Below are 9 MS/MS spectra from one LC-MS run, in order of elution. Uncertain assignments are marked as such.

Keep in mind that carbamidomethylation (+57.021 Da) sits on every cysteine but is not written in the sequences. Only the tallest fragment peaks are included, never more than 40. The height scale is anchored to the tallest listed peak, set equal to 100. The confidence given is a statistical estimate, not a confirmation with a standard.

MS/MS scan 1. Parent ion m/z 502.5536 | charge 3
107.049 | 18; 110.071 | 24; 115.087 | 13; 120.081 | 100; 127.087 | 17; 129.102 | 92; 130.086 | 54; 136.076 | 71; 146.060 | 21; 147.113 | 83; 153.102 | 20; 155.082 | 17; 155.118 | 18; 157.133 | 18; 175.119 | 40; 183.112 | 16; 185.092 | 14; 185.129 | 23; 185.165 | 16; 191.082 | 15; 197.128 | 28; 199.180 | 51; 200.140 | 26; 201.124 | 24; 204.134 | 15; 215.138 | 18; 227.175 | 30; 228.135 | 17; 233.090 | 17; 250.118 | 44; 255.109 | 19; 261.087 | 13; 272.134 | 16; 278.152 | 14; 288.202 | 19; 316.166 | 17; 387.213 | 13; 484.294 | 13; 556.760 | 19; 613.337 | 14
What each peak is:
147.11,y1 +K
278.15,y2 +M
556.76,y9^2
129.10,y1-H2O
130.09,y1-NH3
261.09,b2-NH3
250.12,a2
120.08,imm. F
136.08,imm. Y
Sequences that fit: {"NYDPM[+15.9949]KDFEAMK selected as M+1": 0.60, "other": 0.40}

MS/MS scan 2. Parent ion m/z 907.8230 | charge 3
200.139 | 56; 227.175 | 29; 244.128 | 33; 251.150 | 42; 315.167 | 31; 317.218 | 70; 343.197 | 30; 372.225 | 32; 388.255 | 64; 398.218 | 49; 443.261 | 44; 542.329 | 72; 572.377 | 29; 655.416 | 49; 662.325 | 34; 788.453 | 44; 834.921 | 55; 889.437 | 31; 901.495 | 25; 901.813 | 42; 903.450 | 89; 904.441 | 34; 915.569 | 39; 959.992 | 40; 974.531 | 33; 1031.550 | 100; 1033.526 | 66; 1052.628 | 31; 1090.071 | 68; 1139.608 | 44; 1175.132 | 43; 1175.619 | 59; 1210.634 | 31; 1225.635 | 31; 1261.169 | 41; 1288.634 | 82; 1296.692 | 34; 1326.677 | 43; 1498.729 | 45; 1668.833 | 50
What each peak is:
317.22,y3 +GIK
388.26,y4 +A
572.38,y6 +AL
788.45,y8 +SE
974.53,y9 +W
1031.55,y10 +G
1225.64,y12 +GH
1326.68,y13 +T
1498.73,y15 +GD
1668.83,y17 +GL
834.92,y17^2
903.45,y18^2 +H
959.99,y19^2 +L
1033.53,y20^2 +F
1090.07,y21^2 +I
1139.61,y22^2 +V
1175.13,y23^2 +A
1210.63,y24^2 +A
1261.17,y25^2 +T
1296.69,y26^2 +A
200.14,b2 +KA
372.23,b4 +TA
443.26,b5 +A
542.33,b6 +V
655.42,b7 +I
915.57,b9 +FL
1052.63,b10 +H
901.50,precursor-H2O^3
901.81,precursor-NH3^3
244.13,int. ATA
251.15,int. LH
315.17,int. ATAA
343.20,int. TAAV
398.22,int. FLH
Sequences that fit: {"KATAAVIFLHGLGDTGHGWSEALAGIK selected as M+1": 0.99}
Monoisotopic mass: 2719.4446 Da
Explained intensity: 86%
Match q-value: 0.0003
Protein: Acyl-protein thioesterase 1 (LYPLA1, A0A674HNX0)
Residues: 19-45
Organism: Taeniopygia guttata

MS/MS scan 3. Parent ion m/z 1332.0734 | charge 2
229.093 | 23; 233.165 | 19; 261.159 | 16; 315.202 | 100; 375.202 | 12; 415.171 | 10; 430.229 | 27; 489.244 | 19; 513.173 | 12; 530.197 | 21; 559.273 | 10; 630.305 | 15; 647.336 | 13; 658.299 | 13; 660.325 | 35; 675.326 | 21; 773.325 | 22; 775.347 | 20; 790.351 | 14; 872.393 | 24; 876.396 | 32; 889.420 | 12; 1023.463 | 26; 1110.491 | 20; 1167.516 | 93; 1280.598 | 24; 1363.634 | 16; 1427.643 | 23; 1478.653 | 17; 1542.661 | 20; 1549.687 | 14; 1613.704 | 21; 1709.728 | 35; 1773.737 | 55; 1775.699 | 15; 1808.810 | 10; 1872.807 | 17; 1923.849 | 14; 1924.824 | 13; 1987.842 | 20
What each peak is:
315.20,y3 +PAK
430.23,y4 +D
559.27,y5 +E
660.33,y6 +T
775.35,y7 +D
876.40,y8 +T
1023.46,y9 +F
1110.49,y10 +S
1167.52,y11 +G
1280.60,y12 +I
1427.64,y13 +M[+15.9949]
1542.66,y14 +D
1613.70,y15 +A
1773.74,y16 +C
1872.81,y17 +V
1987.84,y18 +D
261.16,b2 +LF
375.20,b3 +N
489.24,b4 +N
675.33,b5 +W
790.35,b6 +D
889.42,b7 +V
1363.63,y13-CH4SO
1709.73,y16-CH4SO
1808.81,y17-CH4SO
658.30,b5-NH3
773.33,b6-NH3
872.39,b7-NH3
233.17,a2
229.09,int. NN
415.17,int. NNW
530.20,int. NNWD
Sequences that fit: {"LFNNWDVCADM[+15.9949]IGSFTDTEDPAK selected as M+1": 0.99}
Monoisotopic mass: 2661.1363 Da
Explained intensity: 88%
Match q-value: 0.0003
Protein: Retinol binding protein 4 (RBP4, H0ZEM3)
Residues: 103-125
Organism: Taeniopygia guttata

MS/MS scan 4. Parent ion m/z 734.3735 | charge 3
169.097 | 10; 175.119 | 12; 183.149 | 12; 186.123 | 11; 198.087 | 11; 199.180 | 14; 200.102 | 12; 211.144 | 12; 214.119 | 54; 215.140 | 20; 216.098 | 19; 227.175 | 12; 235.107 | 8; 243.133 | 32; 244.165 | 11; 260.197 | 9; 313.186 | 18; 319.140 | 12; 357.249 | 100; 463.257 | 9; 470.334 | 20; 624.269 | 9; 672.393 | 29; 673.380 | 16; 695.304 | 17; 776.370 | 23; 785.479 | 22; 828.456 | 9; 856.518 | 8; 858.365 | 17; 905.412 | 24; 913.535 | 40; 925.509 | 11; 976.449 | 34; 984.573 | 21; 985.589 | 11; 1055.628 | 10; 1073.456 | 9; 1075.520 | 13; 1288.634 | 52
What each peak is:
260.20,y2 +LK
357.25,y3 +P
470.33,y4 +I
672.39,y6 +SD
785.48,y7 +L
856.52,y8 +A
913.54,y9 +G
984.57,y10 +A
243.13,b2 +IE
624.27,b5 +YAM[+15.9949]
695.30,b6 +A
858.37,b7 +Y
1073.46,b9 +SQ
215.14,a2
183.15,int. IP-CO
198.09,int. SQ-H2O
200.10,int. QA
211.14,int. IP
214.12,int. AAA
216.10,int. SQ
235.11,int. YA
313.19,int. AGAL
Sequences that fit: {"IEYAM[+15.9949]AYSQAAAGALSDIPLK selected as M+2": 0.99}
Monoisotopic mass: 2198.0929 Da
Explained intensity: 63%
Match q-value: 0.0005
Protein: Myeloid derived growth factor (H0YRB2)
Residues: 242-262
Organism: Taeniopygia guttata

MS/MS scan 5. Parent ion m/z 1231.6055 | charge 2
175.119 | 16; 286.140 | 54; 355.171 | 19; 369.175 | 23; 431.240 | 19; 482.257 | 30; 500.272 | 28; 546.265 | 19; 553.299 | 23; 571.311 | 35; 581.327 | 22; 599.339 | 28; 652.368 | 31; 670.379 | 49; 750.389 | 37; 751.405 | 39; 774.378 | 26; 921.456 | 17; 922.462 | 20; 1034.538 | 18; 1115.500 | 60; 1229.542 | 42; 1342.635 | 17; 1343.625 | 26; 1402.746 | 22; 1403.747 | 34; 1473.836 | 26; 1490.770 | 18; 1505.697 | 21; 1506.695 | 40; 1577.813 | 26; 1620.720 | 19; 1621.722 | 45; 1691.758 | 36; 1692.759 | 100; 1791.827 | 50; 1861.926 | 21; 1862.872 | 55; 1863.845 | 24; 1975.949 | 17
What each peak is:
431.24,y3 +FHK
546.27,y4 +D
774.38,y6 +LD
1115.50,y9 +PED
1229.54,y10 +N
1342.64,y11 +I
1505.70,y12 +Y
1620.72,y13 +D
1691.76,y14 +A
286.14,b3 +VAD
599.34,b6 +VTL
670.38,b7 +A
581.33,b6-H2O
652.37,b7-H2O
1506.70,y12 iso1
1621.72,y13 iso1
1692.76,y14 iso1
Sequences that fit: {"VADVTLAVADYINPEDLDDFHK selected as M+2": 0.99}
Monoisotopic mass: 2459.1856 Da
Explained intensity: 50%
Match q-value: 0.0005
Protein: Proteasome inhibitor PI31 subunit (PSMF1, H0Z938)
Residues: 231-252
Organism: Taeniopygia guttata

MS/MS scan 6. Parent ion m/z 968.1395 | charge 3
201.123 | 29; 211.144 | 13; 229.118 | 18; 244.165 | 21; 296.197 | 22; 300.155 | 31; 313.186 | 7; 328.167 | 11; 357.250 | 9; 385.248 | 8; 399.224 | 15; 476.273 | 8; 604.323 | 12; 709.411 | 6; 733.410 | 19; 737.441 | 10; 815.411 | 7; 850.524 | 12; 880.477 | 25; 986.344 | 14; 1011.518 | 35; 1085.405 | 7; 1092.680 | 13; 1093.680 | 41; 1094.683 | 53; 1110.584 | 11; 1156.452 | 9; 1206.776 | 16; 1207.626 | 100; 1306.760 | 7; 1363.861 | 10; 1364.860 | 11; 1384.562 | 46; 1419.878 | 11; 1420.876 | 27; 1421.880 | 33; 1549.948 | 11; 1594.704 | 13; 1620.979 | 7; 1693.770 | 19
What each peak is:
476.27,y4
733.41,y7 +GSL
880.48,y8 +F
1011.52,y9 +M
1110.58,y10 +V
604.32,y11^2 +P
229.12,b2 +DI
300.16,b3 +A
399.22,b4 +V
1384.56,b12
1594.70,b14 +PL
1693.77,b15 +V
201.12,a2
211.14,int. PL
296.20,int. VPV
328.17,int. PVM
Sequences that fit: {"DIAVLQCHGDCDPLVPVMFGSLTVEK selected as M+2": 0.90}
Monoisotopic mass: 2899.3918 Da
Explained intensity: 42%
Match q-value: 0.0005
Protein: Acyl-protein thioesterase 1 (LYPLA1, A0A674HNX0)
Residues: 163-188
Organism: Taeniopygia guttata

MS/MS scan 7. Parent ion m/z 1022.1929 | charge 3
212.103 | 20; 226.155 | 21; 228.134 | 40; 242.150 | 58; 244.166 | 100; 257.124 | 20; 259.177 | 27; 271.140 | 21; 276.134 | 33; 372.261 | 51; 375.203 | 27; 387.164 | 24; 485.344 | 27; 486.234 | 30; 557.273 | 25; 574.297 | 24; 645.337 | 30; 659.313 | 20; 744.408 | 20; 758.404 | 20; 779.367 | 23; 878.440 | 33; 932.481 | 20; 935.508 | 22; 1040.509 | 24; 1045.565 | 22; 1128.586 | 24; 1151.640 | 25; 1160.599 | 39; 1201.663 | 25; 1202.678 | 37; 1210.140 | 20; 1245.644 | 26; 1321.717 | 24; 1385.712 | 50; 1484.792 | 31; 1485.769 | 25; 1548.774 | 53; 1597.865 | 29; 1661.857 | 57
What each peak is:
244.17,y2 +PK
372.26,y3 +K
485.34,y4 +L
1151.64,y9
1385.71,y11 +SM[+15.9949]
1548.77,y12 +Y
1661.86,y13 +L
1160.60,y20^2
1245.64,y22^2 +AV
242.15,b3 +VAA
574.30,b6 +QGF
645.34,b7 +A
744.41,b8 +V
226.16,y2-H2O
1321.72,y11-CH4SO
1597.87,y13-CH4SO
1128.59,y20-CH4SO^2
557.27,b6-NH3
228.13,int. AVG
257.12,int. AQG
271.14,int. AAQ
276.13,int. FQ
375.20,int. GFAV
Sequences that fit: {"VAAQGFAVGALTCGVLYSM[+15.9949]FQEYVLKPK selected as M+1": 0.90}
Monoisotopic mass: 3062.5609 Da
Explained intensity: 66%
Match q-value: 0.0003
Protein: HIG1 hypoxia inducible domain family member 1A (HIGD1A, A0A674GF43)
Residues: 108-135
Organism: Taeniopygia guttata

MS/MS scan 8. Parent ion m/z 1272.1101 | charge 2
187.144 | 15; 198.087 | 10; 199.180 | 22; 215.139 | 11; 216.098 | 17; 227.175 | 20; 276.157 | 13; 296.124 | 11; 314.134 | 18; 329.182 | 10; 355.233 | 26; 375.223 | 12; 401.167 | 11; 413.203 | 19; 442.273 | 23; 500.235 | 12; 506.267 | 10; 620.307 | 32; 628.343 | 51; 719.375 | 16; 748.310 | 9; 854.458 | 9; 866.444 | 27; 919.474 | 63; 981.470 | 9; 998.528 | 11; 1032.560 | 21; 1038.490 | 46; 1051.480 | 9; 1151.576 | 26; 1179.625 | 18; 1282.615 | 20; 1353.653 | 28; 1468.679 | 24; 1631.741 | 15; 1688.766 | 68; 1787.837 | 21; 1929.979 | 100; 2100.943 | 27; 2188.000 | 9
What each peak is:
276.16,y2 +EK
375.22,y3 +V
506.27,y4 +M
620.31,y5 +N
719.38,y6 +V
866.44,y7 +F
981.47,y8 +D
1038.49,y9 +G
1151.58,y10 +L
1282.62,y11 +M
1353.65,y12 +A
1468.68,y13 +D
1631.74,y14 +Y
1688.77,y15 +G
1787.84,y16 +V
2100.94,y19 +PSE
2188.00,y20 +S
227.18,b2 +IL
355.23,b3 +Q
854.46,b8
199.18,a2
198.09,int. QS-H2O
216.10,int. QS
296.12,int. PSE-H2O
314.13,int. PSE
329.18,int. LQS
401.17,int. SPSE
413.20,int. PSEV
Sequences that fit: {"ILQSPSEVGYDAMLGDFVNMVEK selected as M+1": 0.99}
Monoisotopic mass: 2541.2131 Da
Explained intensity: 63%
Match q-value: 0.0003
Protein: 60 kDa heat shock protein, mitochondrial (HSPD1, H0ZJV4)
Residues: 494-516
Organism: Taeniopygia guttata

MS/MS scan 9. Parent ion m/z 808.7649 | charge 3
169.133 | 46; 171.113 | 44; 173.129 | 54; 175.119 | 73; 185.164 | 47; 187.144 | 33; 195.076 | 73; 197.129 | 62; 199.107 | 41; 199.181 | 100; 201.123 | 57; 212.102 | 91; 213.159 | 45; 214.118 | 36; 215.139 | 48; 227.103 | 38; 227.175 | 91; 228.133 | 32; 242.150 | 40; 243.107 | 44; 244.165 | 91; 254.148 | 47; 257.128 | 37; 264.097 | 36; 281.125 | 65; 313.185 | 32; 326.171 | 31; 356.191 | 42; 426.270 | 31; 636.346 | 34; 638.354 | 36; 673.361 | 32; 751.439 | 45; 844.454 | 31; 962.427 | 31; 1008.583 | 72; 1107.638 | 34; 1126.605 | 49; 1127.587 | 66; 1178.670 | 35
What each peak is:
244.17,y2 +PK
1126.61,y9
243.11,b2 +NQ
356.19,b3 +L
Sequences that fit: {"NQLIDQFPVIEPWLNQIMPK selected as M+1": 0.20, "NQLIDQFPVIEPWLN[+0.9840]QIMPK": 0.15, "other": 0.65}

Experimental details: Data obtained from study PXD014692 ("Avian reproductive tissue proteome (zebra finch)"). In terms of species, the sample is from Taeniopygia guttata. Sample details: run type: fraction series; extract: RIPA buffer protein extract, SDS-PAGE in-gel tryptic digest. The sample was digested using trypsin. Acquisition details: instrument Q Exactive, fragmentation HCD.